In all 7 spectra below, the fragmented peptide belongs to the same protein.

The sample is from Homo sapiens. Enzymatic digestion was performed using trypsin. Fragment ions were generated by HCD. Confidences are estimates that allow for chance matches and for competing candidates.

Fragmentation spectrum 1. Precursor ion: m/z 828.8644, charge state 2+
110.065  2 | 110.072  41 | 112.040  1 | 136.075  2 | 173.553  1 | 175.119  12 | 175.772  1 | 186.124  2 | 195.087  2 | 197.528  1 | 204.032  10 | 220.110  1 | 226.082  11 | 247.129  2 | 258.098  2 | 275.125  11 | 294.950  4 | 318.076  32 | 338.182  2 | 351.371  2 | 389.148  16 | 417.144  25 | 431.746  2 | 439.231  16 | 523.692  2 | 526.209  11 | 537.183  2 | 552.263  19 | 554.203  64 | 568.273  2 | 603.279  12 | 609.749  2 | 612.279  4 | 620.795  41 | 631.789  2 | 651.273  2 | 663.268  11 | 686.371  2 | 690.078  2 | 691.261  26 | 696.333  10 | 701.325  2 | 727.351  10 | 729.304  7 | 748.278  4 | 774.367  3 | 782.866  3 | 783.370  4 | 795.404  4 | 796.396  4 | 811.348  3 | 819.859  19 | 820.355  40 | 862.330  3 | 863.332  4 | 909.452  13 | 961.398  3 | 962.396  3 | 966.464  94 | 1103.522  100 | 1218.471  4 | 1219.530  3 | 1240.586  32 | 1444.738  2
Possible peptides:
1) [Carbamyl]-C[Carbamidomethyl]NVHHGNVQETYR, probability 90%
Explained peaks: 110.072 = H immonium; 136.075 = Y immonium; 175.119 = y1; 195.087 = internal HG; 247.129 = internal HH-CO; 275.125 = internal HH; 338.182 = y2; 439.231 = y3; 537.183 = b4-NH3; 552.263 = y9 2+; 568.273 = y4; 609.749 = b10 2+; 612.279 = y10-NH3 2+; 620.795 = y10 2+; 651.273 = b11-H2O 2+; 691.261 = b5; 696.333 = y5; 727.351 = y12 2+; 795.404 = y6; 819.859 = prec-H2O 2+; 820.355 = prec-NH3 2+; 862.330 = b7; 909.452 = y7; 961.398 = b8; 962.396 = b8 isotope; 966.464 = y8; 1103.522 = y9; 1240.586 = y10

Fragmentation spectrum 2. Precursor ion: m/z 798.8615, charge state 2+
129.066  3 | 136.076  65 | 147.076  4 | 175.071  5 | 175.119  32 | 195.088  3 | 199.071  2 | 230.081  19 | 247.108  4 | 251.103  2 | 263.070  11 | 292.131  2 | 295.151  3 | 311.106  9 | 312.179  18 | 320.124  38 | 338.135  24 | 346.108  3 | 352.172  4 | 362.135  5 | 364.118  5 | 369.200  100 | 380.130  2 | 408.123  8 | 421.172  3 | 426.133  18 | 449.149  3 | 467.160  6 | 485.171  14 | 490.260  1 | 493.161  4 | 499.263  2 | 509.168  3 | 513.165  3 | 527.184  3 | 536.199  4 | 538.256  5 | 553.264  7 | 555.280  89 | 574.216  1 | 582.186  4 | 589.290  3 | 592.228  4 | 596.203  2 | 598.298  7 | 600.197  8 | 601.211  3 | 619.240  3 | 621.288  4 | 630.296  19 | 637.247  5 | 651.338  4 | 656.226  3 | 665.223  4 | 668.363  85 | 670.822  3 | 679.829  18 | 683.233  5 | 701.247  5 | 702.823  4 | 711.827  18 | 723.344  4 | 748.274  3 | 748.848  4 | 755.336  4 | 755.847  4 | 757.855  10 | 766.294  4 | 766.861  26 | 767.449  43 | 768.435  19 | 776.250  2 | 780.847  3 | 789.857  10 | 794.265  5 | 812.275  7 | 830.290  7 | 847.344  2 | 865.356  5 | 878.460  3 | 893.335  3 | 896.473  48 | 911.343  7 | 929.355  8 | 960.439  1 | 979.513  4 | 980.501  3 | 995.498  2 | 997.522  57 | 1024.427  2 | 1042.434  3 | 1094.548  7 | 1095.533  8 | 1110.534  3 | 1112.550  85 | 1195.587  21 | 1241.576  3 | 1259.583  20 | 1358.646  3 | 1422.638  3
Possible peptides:
1) SSYM[Oxidation]DTEVLWGHR, probability 99%
Explained peaks: 136.076 = Y immonium; 147.076 = a2; 175.071 = b2; 175.119 = y1; 195.088 = internal GH; 251.103 = internal SY; 263.070 = internal M[Oxidation]D; 295.151 = y2-NH3; 311.106 = internal YM[Oxidation]; 312.179 = y2; 320.124 = b3-H2O; 338.135 = b3; 346.108 = internal M[Oxidation]DT-H2O; 352.172 = y3-NH3; 364.118 = internal M[Oxidation]DT; 369.200 = y3; 421.172 = b4-CH4SO; 426.133 = internal YM[Oxidation]D; 467.160 = b4-H2O; 485.171 = b4; 490.260 = y8-H2O 2+; 493.161 = internal M[Oxidation]DTE; 499.263 = y8 2+; 513.165 = internal SYM[Oxidation]D; 527.184 = internal YM[Oxidation]DT; 536.199 = b5-CH4SO; 538.256 = y4-NH3; 555.280 = y4; 582.186 = b5-H2O; 598.298 = y10-CH4SO 2+; 600.197 = b5; 621.288 = y10-H2O 2+; 630.296 = y10 2+; 637.247 = b6-CH4SO; 651.338 = y5-NH3; 668.363 = y5; 679.829 = y11-CH4SO 2+; 683.233 = b6-H2O; 701.247 = b6; 702.823 = y11-H2O 2+; 711.827 = y11 2+; 766.294 = b7-CH4SO; 766.861 = prec-CH4SO 2+; 789.857 = prec-H2O 2+; 812.275 = b7-H2O; 830.290 = b7; 865.356 = b8-CH4SO; 878.460 = y7-H2O; 896.473 = y7; 911.343 = b8-H2O; 929.355 = b8; 979.513 = y8-H2O; 980.501 = y8-NH3; 997.522 = y8; 1024.427 = b9-H2O; 1042.434 = b9; 1094.548 = y9-H2O; 1112.550 = y9; 1195.587 = y10-CH4SO; 1241.576 = y10-H2O; 1259.583 = y10; 1358.646 = y11-CH4SO; 1422.638 = y11

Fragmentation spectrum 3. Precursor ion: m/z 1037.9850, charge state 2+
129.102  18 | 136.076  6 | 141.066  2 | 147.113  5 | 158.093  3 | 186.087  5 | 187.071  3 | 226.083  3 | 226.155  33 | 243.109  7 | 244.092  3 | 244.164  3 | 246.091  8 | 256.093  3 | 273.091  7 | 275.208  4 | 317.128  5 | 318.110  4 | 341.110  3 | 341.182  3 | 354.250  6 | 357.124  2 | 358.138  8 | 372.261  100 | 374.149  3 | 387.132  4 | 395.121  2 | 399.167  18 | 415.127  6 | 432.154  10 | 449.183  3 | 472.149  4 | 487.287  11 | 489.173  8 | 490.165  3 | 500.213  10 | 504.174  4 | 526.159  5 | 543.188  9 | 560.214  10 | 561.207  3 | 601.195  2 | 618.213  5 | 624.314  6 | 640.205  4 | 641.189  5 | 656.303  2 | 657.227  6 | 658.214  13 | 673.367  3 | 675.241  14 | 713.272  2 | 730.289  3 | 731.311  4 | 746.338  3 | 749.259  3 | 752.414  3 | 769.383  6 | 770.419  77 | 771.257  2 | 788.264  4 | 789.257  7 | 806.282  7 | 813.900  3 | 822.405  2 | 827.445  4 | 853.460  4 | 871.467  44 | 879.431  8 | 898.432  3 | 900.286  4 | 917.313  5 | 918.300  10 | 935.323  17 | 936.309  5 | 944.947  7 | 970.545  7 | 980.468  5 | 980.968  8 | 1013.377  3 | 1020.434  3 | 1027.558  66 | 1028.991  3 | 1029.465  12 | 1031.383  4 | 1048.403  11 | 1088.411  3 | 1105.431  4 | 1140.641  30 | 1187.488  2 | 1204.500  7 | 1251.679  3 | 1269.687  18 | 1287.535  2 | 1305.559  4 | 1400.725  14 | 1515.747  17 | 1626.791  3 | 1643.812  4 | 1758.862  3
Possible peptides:
1) N[Deamidated]AMNQDMEIGVTPWDPKK, probability 98%
Explained peaks: 129.102 = y1-H2O; 147.113 = y1; 187.071 = b2; 226.155 = internal PK; 243.109 = internal NQ; 244.092 = internal QD; 246.091 = internal MN; 275.208 = y2; 317.128 = internal AMN; 318.110 = b3; 341.182 = internal DPK; 354.250 = y3-H2O; 358.138 = internal NQD; 372.261 = y3; 374.149 = internal MNQ; 399.167 = internal PWD; 415.127 = b4-NH3; 432.154 = b4; 487.287 = y4; 489.173 = internal MNQD; 500.213 = internal TPWD; 504.174 = internal QDME; 543.188 = b5-NH3; 560.214 = b5; 624.314 = internal PWDPK; 657.227 = b6-H2O; 658.214 = b6-NH3; 673.367 = y5; 675.241 = b6; 752.414 = y6-H2O; 770.419 = y6; 788.264 = b7-H2O; 789.257 = b7-NH3; 806.282 = b7; 813.900 = y14-NH3 2+; 822.405 = y14 2+; 853.460 = y7-H2O; 871.467 = y7; 879.431 = y15 2+; 917.313 = b8-H2O; 918.300 = b8-NH3; 935.323 = b8; 944.947 = y16 2+; 980.468 = y17 2+; 980.968 = y17 2+ isotope; 1027.558 = y9; 1029.465 = prec-NH3 2+; 1031.383 = b9-NH3; 1048.403 = b9; 1088.411 = b10-NH3; 1105.431 = b10; 1140.641 = y10; 1204.500 = b11; 1251.679 = y11-H2O; 1269.687 = y11; 1287.535 = b12-H2O; 1400.725 = y12; 1515.747 = y13; 1626.791 = y14-NH3; 1643.812 = y14

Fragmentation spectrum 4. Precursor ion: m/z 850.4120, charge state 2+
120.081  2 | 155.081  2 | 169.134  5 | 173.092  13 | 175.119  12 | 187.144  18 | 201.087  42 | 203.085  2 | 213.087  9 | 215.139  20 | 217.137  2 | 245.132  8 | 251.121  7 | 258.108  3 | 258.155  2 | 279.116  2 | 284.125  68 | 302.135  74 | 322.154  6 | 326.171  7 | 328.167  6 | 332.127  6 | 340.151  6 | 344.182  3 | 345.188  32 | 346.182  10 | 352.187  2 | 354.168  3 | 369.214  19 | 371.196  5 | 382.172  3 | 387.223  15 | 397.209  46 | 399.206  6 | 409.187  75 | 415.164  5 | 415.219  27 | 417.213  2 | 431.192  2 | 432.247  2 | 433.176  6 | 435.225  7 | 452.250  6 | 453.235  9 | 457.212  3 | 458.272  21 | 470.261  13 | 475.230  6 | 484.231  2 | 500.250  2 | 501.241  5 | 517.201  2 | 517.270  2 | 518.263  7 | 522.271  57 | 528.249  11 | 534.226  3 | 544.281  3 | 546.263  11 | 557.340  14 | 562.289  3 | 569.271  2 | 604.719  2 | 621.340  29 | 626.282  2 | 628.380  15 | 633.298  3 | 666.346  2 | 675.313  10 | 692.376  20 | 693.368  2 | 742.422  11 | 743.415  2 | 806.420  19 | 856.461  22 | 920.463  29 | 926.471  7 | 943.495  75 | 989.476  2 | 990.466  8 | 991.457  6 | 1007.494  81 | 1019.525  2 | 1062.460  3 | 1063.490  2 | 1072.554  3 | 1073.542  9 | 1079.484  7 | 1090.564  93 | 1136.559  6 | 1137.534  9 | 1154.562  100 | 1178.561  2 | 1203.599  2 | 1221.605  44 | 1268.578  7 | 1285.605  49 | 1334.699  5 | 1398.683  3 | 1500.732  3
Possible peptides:
1) AETLMFSNNAVISM[Oxidation]R, probability 99%
Explained peaks: 120.081 = F immonium; 173.092 = a2; 175.119 = y1; 187.144 = internal TL-CO; 201.087 = b2; 215.139 = internal TL; 217.137 = internal LM-CO; 245.132 = internal LM; 251.121 = internal MF-CO; 258.155 = y2-CH4SO; 279.116 = internal MF; 284.125 = b3-H2O; 302.135 = b3; 322.154 = y2; 326.171 = internal ETL-H2O; 328.167 = internal TLM-H2O; 344.182 = internal ETL; 345.188 = y3-CH4SO; 346.182 = internal TLM; 387.223 = a4; 397.209 = b4-H2O; 409.187 = y3; 415.219 = b4; 458.272 = y4-CH4SO; 518.263 = a5; 522.271 = y4; 528.249 = b5-H2O; 546.263 = b5; 557.340 = y5-CH4SO; 569.271 = y10-NH3 2+; 621.340 = y5; 628.380 = y6-CH4SO; 675.313 = b6-H2O; 692.376 = y6; 742.422 = y7-CH4SO; 806.420 = y7; 856.461 = y8-CH4SO; 920.463 = y8; 943.495 = y9-CH4SO; 989.476 = y9-H2O; 990.466 = y9-NH3; 1007.494 = y9; 1062.460 = b10-NH3; 1079.484 = b10; 1090.564 = y10-CH4SO; 1136.559 = y10-H2O; 1137.534 = y10-NH3; 1154.562 = y10; 1178.561 = b11; 1221.605 = y11-CH4SO; 1268.578 = y11-NH3; 1285.605 = y11; 1334.699 = y12-CH4SO; 1398.683 = y12

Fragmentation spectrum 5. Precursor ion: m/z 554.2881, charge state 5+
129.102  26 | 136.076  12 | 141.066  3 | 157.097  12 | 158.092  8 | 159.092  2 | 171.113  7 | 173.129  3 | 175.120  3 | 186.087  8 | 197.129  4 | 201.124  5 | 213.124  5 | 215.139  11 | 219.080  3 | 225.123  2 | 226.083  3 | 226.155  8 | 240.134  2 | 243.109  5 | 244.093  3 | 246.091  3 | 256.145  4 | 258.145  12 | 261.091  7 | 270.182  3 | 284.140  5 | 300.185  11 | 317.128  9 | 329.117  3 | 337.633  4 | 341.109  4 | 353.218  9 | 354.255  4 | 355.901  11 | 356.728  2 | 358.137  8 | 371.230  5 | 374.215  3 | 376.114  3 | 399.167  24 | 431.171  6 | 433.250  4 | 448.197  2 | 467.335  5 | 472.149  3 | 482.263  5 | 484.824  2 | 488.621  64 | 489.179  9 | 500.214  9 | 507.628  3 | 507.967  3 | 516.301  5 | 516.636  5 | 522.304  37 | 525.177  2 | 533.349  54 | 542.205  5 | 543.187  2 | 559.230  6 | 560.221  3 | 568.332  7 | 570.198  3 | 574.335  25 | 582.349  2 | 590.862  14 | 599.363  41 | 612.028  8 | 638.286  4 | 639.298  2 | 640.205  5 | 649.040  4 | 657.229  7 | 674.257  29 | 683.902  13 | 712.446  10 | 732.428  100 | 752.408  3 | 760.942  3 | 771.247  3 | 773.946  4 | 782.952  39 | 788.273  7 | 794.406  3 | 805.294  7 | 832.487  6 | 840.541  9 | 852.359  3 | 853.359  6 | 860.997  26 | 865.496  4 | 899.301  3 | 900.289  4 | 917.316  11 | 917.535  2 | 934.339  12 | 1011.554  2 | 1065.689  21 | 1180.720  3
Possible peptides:
1) NAMNQDMEIGVTPWDPKKIPKQAR, probability 99%
Explained peaks: 129.102 = internal GV-CO; 157.097 = internal GV; 158.092 = a2; 159.092 = W immonium; 171.113 = internal IG; 173.129 = internal VT-CO; 175.120 = y1; 186.087 = b2; 201.124 = internal VT; 226.155 = internal PK; 240.134 = internal GVT-H2O; 243.109 = internal NQ; 244.093 = internal QD; 246.091 = internal MN; 256.145 = internal PW-CO; 258.145 = internal GVT; 261.091 = internal ME; 270.182 = internal IGV; 284.140 = internal PW; 300.185 = y5 2+; 317.128 = b3; 355.901 = y9 3+; 356.728 = y6 2+; 358.137 = internal NQD; 371.230 = internal IGVT; 374.215 = y3; 399.167 = internal PWD; 431.171 = b4; 467.335 = internal PKKI; 484.824 = y8 2+; 488.621 = y12 3+; 489.179 = internal MNQD; 500.214 = internal TPWD; 522.304 = y13 3+; 533.349 = y9 2+; 542.205 = b5-NH3; 559.230 = b5; 574.335 = y15 3+; 582.349 = y10-NH3 2+; 590.862 = y10 2+; 599.363 = y5; 612.028 = y16 3+; 657.229 = b6-NH3; 674.257 = b6; 683.902 = y11 2+; 712.446 = y6; 732.428 = y12 2+; 752.408 = internal PWDPKK; 773.946 = y13-H2O 2+; 782.952 = y13 2+; 788.273 = b7-NH3; 805.294 = b7; 832.487 = y14 2+; 840.541 = y7; 860.997 = y15 2+; 917.316 = b8-NH3; 917.535 = y16 2+; 934.339 = b8; 1065.689 = y9; 1180.720 = y10

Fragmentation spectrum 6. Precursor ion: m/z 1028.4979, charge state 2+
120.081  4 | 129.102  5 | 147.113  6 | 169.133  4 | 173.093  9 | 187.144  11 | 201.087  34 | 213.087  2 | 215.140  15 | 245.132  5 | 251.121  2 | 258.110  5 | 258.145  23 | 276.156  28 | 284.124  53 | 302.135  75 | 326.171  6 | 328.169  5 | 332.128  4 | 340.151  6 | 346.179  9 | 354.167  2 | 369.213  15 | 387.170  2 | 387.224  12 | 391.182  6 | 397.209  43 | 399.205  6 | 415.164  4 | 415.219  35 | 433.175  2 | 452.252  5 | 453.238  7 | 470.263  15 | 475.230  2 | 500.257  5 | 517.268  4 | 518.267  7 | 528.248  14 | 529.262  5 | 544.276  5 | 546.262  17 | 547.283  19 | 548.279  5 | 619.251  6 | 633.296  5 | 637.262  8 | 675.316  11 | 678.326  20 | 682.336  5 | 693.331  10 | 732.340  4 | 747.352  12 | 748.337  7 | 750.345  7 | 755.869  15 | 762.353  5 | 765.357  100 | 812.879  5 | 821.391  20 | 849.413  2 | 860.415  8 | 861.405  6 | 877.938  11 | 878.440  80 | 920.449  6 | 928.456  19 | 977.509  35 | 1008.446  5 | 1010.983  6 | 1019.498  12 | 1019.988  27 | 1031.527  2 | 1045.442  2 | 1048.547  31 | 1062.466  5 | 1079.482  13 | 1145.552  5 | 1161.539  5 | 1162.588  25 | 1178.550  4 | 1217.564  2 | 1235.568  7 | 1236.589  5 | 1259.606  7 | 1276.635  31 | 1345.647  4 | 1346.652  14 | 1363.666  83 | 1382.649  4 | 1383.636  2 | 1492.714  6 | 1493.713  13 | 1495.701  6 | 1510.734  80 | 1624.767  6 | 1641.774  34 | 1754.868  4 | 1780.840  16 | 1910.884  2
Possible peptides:
1) AETLMFSNNAVISMRDEK, probability 99%
Explained peaks: 120.081 = F immonium; 129.102 = y1-H2O; 147.113 = y1; 173.093 = a2; 187.144 = internal TL-CO; 201.087 = b2; 215.140 = internal TL; 245.132 = internal LM; 258.145 = y2-H2O; 276.156 = y2; 284.124 = b3-H2O; 302.135 = b3; 328.169 = internal TLM-H2O; 346.179 = internal TLM; 387.224 = a4; 391.182 = y3; 397.209 = b4-H2O; 415.219 = b4; 518.267 = a5; 528.248 = b5-H2O; 546.262 = b5; 547.283 = y4; 675.316 = b6-H2O; 678.326 = y5; 682.336 = y12 2+; 693.331 = b6; 747.352 = y6-H2O; 748.337 = y6-NH3; 755.869 = y13 2+; 762.353 = b7-H2O; 765.357 = y6; 812.879 = y14-NH3 2+; 821.391 = y14 2+; 877.938 = y15 2+; 878.440 = y7; 928.456 = y16 2+; 977.509 = y8; 1008.446 = b9; 1019.498 = prec-H2O 2+; 1019.988 = prec-NH3 2+; 1031.527 = y9-NH3; 1048.547 = y9; 1062.466 = b10-NH3; 1079.482 = b10; 1162.588 = y10; 1178.550 = b11; 1259.606 = y11-NH3; 1276.635 = y11; 1345.647 = y12-H2O; 1363.666 = y12; 1492.714 = y13-H2O; 1493.713 = y13-NH3; 1510.734 = y13; 1641.774 = y14; 1754.868 = y15; 1780.840 = b16

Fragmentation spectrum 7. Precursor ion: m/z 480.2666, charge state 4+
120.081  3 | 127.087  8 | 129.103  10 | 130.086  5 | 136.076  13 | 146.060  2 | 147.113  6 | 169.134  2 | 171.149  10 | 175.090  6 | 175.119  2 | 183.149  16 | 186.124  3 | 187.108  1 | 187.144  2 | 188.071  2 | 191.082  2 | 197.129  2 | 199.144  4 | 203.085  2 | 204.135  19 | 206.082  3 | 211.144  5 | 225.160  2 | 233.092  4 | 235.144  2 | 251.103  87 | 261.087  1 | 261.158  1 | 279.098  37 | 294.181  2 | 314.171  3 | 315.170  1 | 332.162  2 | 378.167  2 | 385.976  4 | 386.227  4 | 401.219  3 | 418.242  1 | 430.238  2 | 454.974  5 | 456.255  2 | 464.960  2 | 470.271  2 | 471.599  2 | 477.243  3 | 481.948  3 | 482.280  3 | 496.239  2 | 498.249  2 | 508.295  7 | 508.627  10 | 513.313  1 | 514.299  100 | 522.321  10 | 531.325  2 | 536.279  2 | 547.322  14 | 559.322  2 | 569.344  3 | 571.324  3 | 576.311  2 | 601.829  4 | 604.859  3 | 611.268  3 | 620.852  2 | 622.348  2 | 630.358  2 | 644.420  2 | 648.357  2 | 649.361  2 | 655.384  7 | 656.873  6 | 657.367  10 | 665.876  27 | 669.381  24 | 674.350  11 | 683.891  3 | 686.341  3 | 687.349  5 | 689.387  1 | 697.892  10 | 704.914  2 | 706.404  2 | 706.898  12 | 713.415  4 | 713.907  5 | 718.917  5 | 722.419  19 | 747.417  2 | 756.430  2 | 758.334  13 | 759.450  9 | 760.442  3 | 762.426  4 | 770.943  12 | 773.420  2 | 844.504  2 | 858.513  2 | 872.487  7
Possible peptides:
1) DYVPIATDRTRLLAEGK, probability 99%
Explained peaks: 129.103 = y1-H2O; 130.086 = y1-NH3; 136.076 = Y immonium; 147.113 = y1; 169.134 = internal VP-CO; 183.149 = internal PI-CO; 186.124 = y2-H2O; 187.108 = y2-NH3; 197.129 = internal VP; 204.135 = y2; 211.144 = internal PI; 251.103 = a2; 261.087 = b2-H2O; 279.098 = b2; 314.171 = internal LAE; 315.170 = y3-H2O; 378.167 = b3; 385.976 = y14 4+; 386.227 = y14 4+ isotope; 481.948 = y13 3+; 482.280 = y13 3+ isotope; 513.313 = y9-H2O 2+; 514.299 = y14 3+; 522.321 = y9 2+; 547.322 = y15 3+; 571.324 = y10-NH3 2+; 630.358 = y11 2+; 656.873 = y12-H2O 2+; 657.367 = y12-NH3 2+; 665.876 = y12 2+; 713.415 = y13-H2O 2+; 713.907 = y13-NH3 2+; 722.419 = y13 2+; 762.426 = y14-NH3 2+; 770.943 = y14 2+

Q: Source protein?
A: G protein-activated inward rectifier potassium channel 4 (KCNJ5, P48544).

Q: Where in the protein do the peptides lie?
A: NAMNQDMEIGVTPWDPKK (7-24), NAMNQDMEIGVTPWDPKKIPKQAR (7-30), DYVPIATDRTRLLAEGK (31-47), CNVHHGNVQETYR (60-72), AETLMFSNNAVISMR (197-211), AETLMFSNNAVISMRDEK (197-214), SSYMDTEVLWGHR (320-332).

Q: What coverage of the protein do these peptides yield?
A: 85 out of 419 residues (20%).